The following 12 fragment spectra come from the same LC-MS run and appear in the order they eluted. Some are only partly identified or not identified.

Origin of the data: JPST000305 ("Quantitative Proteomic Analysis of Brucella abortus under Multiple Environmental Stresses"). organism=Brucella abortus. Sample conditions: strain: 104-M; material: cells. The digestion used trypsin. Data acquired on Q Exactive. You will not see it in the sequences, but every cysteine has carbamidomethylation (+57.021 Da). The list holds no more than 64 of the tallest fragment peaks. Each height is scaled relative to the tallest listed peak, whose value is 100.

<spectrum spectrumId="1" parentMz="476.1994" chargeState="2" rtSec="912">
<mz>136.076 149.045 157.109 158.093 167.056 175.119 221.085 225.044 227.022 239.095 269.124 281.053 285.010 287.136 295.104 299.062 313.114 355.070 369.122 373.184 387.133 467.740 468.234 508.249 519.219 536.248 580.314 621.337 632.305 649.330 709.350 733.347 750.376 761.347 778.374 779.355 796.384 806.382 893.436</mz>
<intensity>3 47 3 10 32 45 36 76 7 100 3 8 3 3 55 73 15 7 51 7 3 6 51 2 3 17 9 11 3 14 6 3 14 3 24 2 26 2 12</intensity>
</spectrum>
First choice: no reliable match

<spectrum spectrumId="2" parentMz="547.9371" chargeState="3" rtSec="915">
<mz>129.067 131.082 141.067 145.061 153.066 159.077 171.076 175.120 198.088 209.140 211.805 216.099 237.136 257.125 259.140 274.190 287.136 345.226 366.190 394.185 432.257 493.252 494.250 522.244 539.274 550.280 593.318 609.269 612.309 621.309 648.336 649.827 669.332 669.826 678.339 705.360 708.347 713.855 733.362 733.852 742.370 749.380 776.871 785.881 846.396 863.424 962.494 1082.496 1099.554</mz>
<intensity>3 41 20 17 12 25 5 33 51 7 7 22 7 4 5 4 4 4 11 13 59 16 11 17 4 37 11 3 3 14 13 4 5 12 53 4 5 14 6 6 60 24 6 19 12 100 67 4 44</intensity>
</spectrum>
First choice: unknown

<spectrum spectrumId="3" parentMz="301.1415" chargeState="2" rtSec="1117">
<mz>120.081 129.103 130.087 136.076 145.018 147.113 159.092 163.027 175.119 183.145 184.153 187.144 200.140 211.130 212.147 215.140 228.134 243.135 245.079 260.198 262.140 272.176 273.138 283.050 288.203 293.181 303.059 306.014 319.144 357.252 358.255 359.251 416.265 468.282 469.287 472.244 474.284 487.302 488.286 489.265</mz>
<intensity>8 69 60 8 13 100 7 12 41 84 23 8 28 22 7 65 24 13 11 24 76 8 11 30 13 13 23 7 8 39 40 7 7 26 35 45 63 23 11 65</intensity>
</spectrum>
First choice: unknown

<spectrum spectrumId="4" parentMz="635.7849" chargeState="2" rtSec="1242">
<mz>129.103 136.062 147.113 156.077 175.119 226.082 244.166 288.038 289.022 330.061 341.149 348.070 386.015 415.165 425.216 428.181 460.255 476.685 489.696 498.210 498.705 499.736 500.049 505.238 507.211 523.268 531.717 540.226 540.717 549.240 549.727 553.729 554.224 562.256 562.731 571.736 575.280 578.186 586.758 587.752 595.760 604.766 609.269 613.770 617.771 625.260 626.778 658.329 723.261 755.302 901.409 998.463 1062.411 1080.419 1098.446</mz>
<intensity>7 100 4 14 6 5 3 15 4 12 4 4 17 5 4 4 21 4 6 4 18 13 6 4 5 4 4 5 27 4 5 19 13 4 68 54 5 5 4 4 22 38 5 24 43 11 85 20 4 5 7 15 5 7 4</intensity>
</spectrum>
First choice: no reliable match

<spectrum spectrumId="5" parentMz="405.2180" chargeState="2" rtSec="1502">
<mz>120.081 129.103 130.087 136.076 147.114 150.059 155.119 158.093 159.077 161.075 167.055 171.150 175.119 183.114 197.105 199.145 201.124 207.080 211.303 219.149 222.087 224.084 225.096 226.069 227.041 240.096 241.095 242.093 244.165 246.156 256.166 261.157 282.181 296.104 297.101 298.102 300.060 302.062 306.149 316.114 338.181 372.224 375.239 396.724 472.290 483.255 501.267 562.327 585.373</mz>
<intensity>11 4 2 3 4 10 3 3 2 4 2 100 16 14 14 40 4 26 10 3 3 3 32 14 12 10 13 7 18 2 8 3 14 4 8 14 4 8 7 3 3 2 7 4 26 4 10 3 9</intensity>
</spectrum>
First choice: unknown

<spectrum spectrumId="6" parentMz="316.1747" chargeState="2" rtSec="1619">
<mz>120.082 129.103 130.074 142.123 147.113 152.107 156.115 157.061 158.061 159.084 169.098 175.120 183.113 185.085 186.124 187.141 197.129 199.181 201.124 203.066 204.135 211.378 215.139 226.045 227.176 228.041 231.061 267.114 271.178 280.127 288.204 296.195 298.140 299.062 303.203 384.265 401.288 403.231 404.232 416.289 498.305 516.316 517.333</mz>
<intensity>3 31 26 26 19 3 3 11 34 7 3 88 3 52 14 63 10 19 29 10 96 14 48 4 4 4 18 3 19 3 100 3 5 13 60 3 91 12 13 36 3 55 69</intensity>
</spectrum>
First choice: DGAAIGK, 55%
Labelled peaks: 129.103 -> y1-H2O; 147.113 -> y1; 186.124 -> y2-H2O; 204.135 -> y2; 516.316 -> y6

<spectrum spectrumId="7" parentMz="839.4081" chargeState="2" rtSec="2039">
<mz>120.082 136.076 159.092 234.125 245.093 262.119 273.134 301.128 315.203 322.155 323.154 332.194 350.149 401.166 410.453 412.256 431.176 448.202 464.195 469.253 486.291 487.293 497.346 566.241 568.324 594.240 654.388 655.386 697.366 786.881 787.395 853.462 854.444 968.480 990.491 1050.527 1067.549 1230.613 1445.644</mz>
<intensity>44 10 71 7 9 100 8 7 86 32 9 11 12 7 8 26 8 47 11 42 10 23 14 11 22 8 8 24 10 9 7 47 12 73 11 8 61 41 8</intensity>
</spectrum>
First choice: not identified

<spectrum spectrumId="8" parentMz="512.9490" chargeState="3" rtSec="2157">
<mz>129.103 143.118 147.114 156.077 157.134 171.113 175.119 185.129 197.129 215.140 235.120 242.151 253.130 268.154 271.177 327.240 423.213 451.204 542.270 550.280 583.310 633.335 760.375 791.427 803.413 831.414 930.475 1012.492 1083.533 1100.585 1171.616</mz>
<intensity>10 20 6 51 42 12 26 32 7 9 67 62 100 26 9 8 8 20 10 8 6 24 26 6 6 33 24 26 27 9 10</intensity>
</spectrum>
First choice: no peptide assigned

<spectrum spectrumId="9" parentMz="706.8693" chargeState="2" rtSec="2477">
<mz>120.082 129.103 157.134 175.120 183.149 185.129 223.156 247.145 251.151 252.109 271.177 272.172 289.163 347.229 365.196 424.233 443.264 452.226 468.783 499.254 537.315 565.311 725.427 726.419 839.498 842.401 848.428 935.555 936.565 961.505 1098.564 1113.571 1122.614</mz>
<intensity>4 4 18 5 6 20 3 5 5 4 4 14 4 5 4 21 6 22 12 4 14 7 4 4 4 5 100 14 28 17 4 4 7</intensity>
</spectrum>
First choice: unidentified

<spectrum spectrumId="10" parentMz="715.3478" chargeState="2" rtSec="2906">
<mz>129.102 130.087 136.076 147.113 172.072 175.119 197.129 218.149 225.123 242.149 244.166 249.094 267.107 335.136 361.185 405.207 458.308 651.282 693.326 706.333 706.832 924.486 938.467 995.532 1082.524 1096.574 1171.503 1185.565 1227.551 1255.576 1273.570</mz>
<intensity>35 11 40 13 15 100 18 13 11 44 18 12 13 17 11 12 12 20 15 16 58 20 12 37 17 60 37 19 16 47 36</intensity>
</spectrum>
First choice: no confident match

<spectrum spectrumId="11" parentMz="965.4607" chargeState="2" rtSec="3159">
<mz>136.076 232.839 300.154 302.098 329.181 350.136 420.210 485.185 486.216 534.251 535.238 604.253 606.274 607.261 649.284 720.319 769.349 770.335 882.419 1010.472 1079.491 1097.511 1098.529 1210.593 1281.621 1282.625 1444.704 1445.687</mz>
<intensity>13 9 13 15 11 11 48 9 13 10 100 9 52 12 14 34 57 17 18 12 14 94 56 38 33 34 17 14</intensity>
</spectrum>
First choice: unknown

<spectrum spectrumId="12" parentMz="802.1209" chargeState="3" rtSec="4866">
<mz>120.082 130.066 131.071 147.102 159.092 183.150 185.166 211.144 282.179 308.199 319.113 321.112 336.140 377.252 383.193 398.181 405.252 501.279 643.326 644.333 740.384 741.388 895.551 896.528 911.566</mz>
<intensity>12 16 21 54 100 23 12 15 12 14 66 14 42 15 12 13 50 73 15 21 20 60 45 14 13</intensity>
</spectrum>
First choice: EPVGVVGIITPWNFPIAIPAWK, 60%
Labelled peaks: 120.082 -> immonium F; 159.092 -> immonium W; 282.179 -> internal PIA; 383.193 -> b4; 398.181 -> internal PWN; 501.279 -> y4; 895.551 -> y8